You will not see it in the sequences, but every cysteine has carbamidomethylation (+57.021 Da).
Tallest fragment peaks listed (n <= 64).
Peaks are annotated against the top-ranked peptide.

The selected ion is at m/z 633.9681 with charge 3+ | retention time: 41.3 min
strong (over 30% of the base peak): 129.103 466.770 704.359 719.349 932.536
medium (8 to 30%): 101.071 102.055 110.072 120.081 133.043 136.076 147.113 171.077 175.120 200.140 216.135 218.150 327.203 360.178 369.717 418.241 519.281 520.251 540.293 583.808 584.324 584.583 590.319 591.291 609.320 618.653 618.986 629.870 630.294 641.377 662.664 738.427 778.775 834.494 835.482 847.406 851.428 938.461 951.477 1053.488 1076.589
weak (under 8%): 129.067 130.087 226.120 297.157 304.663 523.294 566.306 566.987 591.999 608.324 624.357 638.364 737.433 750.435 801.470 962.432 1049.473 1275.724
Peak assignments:
101.071 → immonium Q
102.055 → immonium E
120.081 → immonium F
129.103 → y1-H2O
130.087 → y1-NH3
136.076 → immonium Y
147.113 → y1
200.140 → y2-H2O
218.150 → y2
360.178 → b6²⁺
519.281 → y5
520.251 → b4
590.319 → y6
591.291 → b5
704.359 → y7
719.349 → b6
847.406 → b7
851.428 → y8
938.461 → y9
962.432 → b8
1049.473 → b9
1053.488 → y10
Interpretation: YRAEAQQN(deam)SFNATEAAK - 99%
Mods: deamidation on N8
Mass error: +3.5 ppm
Explained intensity: 45%
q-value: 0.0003
Order taken from the database: Y1-E4, T13-A15

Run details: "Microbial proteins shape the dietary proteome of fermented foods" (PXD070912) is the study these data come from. Experimental condition: material: tempeh; extract: SDS lysate, S-Trap tryptic peptides. For digestion, trypsin was used. Fragment spectra were generated by HCD and measured on Orbitrap Exploris 480.